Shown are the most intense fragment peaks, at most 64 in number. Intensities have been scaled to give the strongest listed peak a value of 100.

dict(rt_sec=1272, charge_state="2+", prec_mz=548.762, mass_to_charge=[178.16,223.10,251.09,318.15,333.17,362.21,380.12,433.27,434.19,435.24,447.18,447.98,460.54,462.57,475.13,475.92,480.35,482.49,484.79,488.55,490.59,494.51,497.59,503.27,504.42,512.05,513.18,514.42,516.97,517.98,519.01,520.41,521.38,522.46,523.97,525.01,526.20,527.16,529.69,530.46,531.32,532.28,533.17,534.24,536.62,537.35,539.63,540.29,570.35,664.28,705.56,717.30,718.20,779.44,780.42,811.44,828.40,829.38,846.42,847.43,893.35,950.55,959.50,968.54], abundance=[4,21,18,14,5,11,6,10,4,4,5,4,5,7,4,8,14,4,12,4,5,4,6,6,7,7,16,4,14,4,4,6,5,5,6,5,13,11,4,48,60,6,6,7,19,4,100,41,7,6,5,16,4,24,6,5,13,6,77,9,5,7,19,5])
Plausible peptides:
* HIEFHDNGK [confident]
Modifications: none; Molecular formula: C48H69N15O15; Backbone bonds with an ion: 8 of 8; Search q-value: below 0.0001; Observed mass: 1095.509 Da
Peak identities: 318.15 -> y3, 433.27 -> y4, 570.35 -> y5, 717.30 -> y6, 846.42 -> y7, 959.50 -> y8, 480.35 -> y8^2, 251.09 -> b2, 380.12 -> b3, 664.28 -> b5, 779.44 -> b6, 893.35 -> b7, 950.55 -> b8, 475.92 -> b8^2, 828.40 -> y7-H2O, 362.21 -> b3-H2O, 223.10 -> a2, 539.63 -> prec-H2O^2, 434.19 -> y4 M+1, 718.20 -> y6 M+1, 780.42 -> b6 M+1, 847.43 -> y7 M+1

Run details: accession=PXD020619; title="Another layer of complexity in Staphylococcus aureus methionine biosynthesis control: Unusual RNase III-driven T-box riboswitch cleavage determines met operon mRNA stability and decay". The sample material stems from Staphylococcus aureus subsp. aureus str. Newman. The protease used was trypsin. Fragment ions were generated by CID. Fragment tolerance: 0.5 m/z.